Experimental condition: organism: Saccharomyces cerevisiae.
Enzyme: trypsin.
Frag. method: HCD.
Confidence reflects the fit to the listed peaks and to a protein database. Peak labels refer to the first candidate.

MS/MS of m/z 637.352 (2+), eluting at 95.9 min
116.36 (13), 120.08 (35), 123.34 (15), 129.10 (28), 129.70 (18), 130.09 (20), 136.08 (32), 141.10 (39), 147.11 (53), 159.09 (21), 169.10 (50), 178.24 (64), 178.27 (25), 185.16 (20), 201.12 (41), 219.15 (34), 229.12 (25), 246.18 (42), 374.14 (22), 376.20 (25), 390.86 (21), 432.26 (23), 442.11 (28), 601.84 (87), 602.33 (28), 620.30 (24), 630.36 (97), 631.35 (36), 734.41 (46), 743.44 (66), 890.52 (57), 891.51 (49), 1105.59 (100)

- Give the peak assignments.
  y1 +K 147.11, y2 +V 246.18, y3 +W 432.26, y5 +PT 630.36, y6 +L 743.44, y7 +F 890.52, y9 +SQ 1105.59, y10++ +P 601.84, b2 +AP 169.10, y1-H2O 129.10, y1-NH3 130.09, a2 141.10, immonium F 120.08, immonium W 159.09

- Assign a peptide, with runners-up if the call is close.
  APSQFLPTWVK - 0.99

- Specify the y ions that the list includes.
  y1, y2, y3, y5, y6, y7, y9 and y10.

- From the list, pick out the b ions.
  b2.

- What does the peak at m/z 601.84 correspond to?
  The signal at m/z 601.84 is annotated y10++: the last 10 residues (PSQFLPTWVK), charge 2+.

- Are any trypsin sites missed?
  No missed cleavages.